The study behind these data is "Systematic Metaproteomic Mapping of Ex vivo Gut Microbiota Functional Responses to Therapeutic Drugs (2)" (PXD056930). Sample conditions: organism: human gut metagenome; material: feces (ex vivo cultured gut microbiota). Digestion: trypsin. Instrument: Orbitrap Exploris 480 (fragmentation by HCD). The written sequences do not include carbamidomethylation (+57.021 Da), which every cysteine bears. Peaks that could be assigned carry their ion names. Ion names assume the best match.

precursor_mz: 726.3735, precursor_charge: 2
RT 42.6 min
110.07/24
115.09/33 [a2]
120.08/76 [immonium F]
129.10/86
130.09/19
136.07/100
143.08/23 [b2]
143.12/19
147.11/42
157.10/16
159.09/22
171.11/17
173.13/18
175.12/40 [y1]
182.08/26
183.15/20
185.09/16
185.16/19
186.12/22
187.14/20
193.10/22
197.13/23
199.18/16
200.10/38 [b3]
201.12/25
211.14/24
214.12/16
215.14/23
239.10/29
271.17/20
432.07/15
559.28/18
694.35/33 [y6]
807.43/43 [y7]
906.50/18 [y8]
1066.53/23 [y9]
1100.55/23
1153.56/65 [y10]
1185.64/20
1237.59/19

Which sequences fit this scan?
AAGVSCVIAETFAR, probability 90%